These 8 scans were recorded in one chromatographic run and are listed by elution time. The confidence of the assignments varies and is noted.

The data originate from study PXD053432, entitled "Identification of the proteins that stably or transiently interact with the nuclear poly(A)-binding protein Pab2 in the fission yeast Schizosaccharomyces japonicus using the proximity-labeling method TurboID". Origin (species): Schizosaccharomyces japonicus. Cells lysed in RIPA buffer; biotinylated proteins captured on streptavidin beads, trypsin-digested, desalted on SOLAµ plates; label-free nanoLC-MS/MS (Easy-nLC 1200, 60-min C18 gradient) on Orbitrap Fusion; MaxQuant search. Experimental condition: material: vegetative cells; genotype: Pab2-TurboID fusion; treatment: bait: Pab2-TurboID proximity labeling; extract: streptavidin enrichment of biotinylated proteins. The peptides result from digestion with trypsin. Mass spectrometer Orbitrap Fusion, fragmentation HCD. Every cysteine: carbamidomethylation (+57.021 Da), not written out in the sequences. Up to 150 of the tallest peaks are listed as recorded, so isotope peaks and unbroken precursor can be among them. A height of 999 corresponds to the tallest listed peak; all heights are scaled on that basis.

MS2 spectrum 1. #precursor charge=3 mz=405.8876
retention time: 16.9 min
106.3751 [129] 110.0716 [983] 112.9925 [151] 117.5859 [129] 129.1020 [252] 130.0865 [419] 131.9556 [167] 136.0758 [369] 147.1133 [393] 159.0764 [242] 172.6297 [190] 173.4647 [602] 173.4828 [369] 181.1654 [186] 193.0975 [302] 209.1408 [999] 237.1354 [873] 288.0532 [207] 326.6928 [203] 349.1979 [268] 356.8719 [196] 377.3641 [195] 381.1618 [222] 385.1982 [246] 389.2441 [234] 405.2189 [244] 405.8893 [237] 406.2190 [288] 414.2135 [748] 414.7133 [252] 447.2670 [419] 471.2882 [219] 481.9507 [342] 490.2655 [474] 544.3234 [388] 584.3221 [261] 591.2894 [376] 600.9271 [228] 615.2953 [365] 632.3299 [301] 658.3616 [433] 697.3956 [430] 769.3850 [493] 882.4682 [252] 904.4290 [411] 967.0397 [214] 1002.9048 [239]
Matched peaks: 147.1133 (y1); 389.2441 (y3); 632.3299 (y5); 769.3850 (y6); 385.1982 (y6^2+); 882.4682 (y7); 490.2655 (y8^2+); 237.1354 (b2); 447.2670 (b4); 584.3221 (b5); 414.2135 (b7^2+); 129.1020 (y1-H2O); 130.0865 (y1-NH3); 615.2953 (y5-NH3); 209.1408 (a2); 405.8893 (precursor^3+); 591.2894 (int. PLHQD); 110.0716 (immonium H); 414.7133 (b7^2+ iso1)
Matches:
- HVPLHQDIEK, 99%

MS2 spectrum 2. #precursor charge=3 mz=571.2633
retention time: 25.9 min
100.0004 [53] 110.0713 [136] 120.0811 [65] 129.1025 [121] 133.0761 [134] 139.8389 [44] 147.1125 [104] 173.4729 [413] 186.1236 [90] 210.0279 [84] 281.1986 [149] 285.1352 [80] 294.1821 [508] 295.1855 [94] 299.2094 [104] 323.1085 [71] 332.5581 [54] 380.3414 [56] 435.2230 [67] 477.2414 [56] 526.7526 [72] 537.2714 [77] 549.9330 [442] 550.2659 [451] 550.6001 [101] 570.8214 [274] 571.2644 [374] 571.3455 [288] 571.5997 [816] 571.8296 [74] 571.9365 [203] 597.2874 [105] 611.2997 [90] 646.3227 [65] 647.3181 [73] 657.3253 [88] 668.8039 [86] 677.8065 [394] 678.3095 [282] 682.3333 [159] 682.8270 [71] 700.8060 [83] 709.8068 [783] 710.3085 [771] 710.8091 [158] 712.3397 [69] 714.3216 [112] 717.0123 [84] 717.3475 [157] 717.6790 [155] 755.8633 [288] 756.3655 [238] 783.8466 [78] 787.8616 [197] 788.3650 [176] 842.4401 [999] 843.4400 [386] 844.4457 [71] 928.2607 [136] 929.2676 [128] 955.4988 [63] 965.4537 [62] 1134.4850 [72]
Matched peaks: 147.1125 (y1); 294.1821 (y2); 597.2874 (y5); 714.3216 (y12^2+); 787.8616 (y13^2+); 285.1352 (b2); 709.8068 (b12^2+); 129.1025 (y1-H2O); 682.3333 (y12-CH4SO^2+); 755.8633 (y13-CH4SO^2+); 700.8060 (b12-H2O^2+); 549.9330 (precursor-CH4SO^3+); 571.2644 (precursor^3+); 110.0713 (immonium H); 120.0811 (immonium F); 295.1855 (y2 iso1); 550.2659 (precursor-CH4SO^3+ iso1); 550.6001 (precursor-CH4SO^3+ iso2); 710.3085 (b12^2+ iso1); 710.8091 (b12^2+ iso2); 756.3655 (y13-CH4SO^2+ iso1); 788.3650 (y13^2+ iso1)
Matches:
- HFM[+15.9949]RPEVSDSTDFK, 75%
- anything else, 25%

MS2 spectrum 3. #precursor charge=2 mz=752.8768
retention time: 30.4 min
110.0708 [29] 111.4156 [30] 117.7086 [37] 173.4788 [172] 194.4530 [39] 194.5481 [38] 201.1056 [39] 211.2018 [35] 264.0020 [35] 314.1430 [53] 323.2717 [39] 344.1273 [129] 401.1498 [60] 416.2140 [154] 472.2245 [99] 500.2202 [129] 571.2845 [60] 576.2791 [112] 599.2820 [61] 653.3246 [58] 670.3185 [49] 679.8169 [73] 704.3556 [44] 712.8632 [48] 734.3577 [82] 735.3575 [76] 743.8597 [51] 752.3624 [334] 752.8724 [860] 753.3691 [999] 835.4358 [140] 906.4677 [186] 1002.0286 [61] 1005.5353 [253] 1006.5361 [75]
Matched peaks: 416.2140 (y4); 835.4358 (y8); 906.4677 (y9); 1005.5353 (y10); 704.3556 (y14^2+); 344.1273 (b3); 401.1498 (b4); 500.2202 (b5); 599.2820 (b6); 670.3185 (b7); 679.8169 (b14^2+); 201.1056 (a2); 472.2245 (a5); 743.8597 (precursor-H2O^2+); 752.8724 (precursor^2+); 753.3691 (precursor^2+ iso1); 1006.5361 (y10 iso1)
Matches:
- PMDGVVAGSFKPGDK, 99%

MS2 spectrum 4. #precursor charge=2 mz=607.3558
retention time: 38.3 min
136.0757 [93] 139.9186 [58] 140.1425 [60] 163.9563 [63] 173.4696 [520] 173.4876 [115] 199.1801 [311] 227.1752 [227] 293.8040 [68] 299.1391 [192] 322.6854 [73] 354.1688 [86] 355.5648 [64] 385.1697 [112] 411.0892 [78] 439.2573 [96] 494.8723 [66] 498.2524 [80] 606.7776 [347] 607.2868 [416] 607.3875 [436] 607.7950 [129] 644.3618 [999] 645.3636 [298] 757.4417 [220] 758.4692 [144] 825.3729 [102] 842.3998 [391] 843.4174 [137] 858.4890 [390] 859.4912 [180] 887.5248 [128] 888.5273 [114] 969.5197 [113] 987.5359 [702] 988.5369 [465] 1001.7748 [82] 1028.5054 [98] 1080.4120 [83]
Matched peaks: 644.3618 (y6); 322.6854 (y6^2+); 757.4417 (y7); 858.4890 (y8); 987.5359 (y9); 227.1752 (b2); 969.5197 (y9-H2O); 439.2573 (b4-H2O); 199.1801 (a2); 385.1697 (int. PASE); 498.2524 (int. PASEI); 645.3636 (y6 iso1); 859.4912 (y8 iso1); 988.5369 (y9 iso1)
Matches:
- LLETLPASEIK, 90%

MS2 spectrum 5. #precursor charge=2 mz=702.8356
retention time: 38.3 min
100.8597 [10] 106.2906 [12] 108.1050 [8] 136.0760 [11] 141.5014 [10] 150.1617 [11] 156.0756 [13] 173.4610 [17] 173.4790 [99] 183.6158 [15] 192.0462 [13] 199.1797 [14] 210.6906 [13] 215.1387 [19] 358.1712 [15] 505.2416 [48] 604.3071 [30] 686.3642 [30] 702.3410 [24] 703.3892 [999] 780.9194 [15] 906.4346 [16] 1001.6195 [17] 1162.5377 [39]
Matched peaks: 156.0756 (y1); 358.1712 (y3); 505.2416 (y4); 604.3071 (y5); 1162.5377 (y10); 215.1387 (a2)
Matches:
- IEDDNTLVFTTH, 90%

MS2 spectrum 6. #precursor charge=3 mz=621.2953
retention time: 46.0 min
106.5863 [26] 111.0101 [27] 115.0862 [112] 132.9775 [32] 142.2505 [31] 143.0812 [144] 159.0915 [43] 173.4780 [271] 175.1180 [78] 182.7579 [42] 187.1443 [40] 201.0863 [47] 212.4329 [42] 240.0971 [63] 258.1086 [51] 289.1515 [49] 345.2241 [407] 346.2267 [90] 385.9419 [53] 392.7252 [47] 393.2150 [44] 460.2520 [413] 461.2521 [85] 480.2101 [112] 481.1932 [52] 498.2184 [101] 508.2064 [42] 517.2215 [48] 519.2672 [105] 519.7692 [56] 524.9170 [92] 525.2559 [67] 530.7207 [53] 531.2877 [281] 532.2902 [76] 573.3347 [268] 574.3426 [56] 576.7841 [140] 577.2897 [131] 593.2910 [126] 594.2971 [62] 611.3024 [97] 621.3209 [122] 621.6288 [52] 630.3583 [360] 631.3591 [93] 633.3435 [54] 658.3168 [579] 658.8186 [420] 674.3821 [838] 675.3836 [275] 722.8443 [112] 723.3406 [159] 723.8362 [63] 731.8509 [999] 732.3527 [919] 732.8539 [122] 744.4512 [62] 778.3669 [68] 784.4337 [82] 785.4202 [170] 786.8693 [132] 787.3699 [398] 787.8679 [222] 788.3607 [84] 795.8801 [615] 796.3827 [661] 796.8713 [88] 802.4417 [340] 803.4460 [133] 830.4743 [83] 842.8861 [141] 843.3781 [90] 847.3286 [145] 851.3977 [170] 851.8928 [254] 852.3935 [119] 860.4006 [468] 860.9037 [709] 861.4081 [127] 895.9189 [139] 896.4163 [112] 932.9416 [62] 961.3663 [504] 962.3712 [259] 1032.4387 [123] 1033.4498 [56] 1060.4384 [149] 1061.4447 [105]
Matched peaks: 175.1180 (y1); 345.2241 (y3); 460.2520 (y4); 573.3347 (y5); 674.3821 (y6); 802.4417 (y7); 576.7841 (y10^2+); 658.3168 (y11^2+); 731.8509 (y12^2+); 795.8801 (y13^2+); 860.4006 (y14^2+); 895.9189 (y15^2+); 143.0812 (b2); 847.3286 (b7); 961.3663 (b8); 1060.4384 (b9); 784.4337 (y7-H2O); 785.4202 (y7-NH3); 393.2150 (y7-NH3^2+); 722.8443 (y12-H2O^2+); 723.3406 (y12-NH3^2+); 786.8693 (y13-H2O^2+); 787.3699 (y13-NH3^2+); 851.3977 (y14-H2O^2+); 851.8928 (y14-NH3^2+); 115.0862 (a2); 1032.4387 (a9); 201.0863 (int. AE); 240.0971 (int. EQ-H2O); 258.1086 (int. EQ); 346.2267 (y3 iso1); 461.2521 (y4 iso1); 574.3426 (y5 iso1); 577.2897 (y10^2+ iso1); 658.8186 (y11^2+ iso1); 675.3836 (y6 iso1); 723.8362 (y12-NH3^2+ iso1); 732.3527 (y12^2+ iso1); 732.8539 (y12^2+ iso2); 787.8679 (y13-NH3^2+ iso1); 796.3827 (y13^2+ iso1); 803.4460 (y7 iso1); 852.3935 (y14-NH3^2+ iso1); 860.9037 (y14^2+ iso1); 861.4081 (y14^2+ iso2); 896.4163 (y15^2+ iso1); 962.3712 (b8 iso1); 1033.4498 (a9 iso1); 1061.4447 (b9 iso1)
Matches:
- AAEQFYDNVQTIDGLR + a sodium ion in place of a proton (+21.982 Da) (site open), 90%

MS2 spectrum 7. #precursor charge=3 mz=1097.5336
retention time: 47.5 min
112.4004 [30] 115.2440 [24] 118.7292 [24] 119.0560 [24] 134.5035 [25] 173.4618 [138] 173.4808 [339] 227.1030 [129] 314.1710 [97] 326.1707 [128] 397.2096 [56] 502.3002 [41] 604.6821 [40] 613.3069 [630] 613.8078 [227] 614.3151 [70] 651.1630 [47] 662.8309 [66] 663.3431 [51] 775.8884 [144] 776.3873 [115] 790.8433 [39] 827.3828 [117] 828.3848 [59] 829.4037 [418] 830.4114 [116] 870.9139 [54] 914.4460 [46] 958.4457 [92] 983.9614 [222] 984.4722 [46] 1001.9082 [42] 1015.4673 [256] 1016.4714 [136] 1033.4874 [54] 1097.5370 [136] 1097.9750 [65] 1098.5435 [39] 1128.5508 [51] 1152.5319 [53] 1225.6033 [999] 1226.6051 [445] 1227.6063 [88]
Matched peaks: 502.3002 (y4); 829.4037 (y7); 958.4457 (y8); 1015.4673 (y9); 1128.5508 (y10); 1225.6033 (y11); 613.3069 (y11^2+); 775.8884 (y14^2+); 314.1710 (b3); 914.4460 (b9); 870.9139 (b16^2+); 983.9614 (b18^2+); 1033.4874 (b19^2+); 1097.5370 (precursor^3+); 227.1030 (int. EP); 326.1707 (int. LDP); 397.2096 (int. PLGE); 613.8078 (y11^2+ iso1); 614.3151 (y11^2+ iso2); 776.3873 (y14^2+ iso1); 830.4114 (y7 iso1); 1016.4714 (y9 iso1); 1226.6051 (y11 iso1); 1227.6063 (y11 iso2)
Matches:
- AEIVN[+0.9840]GLSEPKDEELDPEVPLGEPDDEVVR, 80%
- anything else, 20%

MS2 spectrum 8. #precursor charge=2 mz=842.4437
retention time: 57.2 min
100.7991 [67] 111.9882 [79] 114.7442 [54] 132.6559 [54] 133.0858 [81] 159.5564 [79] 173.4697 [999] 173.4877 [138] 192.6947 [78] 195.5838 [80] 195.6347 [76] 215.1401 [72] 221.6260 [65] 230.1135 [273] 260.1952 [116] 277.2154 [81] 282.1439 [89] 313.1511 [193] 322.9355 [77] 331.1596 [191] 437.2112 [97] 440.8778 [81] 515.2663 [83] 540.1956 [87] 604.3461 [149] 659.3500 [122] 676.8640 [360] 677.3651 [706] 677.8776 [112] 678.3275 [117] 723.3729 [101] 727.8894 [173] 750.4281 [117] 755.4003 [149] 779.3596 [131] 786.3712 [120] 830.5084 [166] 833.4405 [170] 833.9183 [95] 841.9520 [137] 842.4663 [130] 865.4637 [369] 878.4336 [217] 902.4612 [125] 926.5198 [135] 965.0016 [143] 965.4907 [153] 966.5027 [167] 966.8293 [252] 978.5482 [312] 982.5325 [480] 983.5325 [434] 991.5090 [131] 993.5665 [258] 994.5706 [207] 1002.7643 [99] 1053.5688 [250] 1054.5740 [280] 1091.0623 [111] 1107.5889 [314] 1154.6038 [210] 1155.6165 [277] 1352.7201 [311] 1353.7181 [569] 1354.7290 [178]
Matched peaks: 260.1952 (y2); 755.4003 (y6); 982.5325 (y9); 1053.5688 (y10); 1154.6038 (y11); 1352.7201 (y13); 676.8640 (y13^2+); 230.1135 (b3); 331.1596 (b4); 965.4907 (y9-NH3); 313.1511 (b4-H2O); 833.4405 (precursor-NH3^2+); 677.3651 (y13^2+ iso1); 966.5027 (y9-NH3 iso1); 983.5325 (y9 iso1); 1054.5740 (y10 iso1); 1155.6165 (y11 iso1); 1353.7181 (y13 iso1); 1354.7290 (y13 iso2)
Matches:
- TGATPTTAGGLFSNFLK with an M+1 precursor, 90%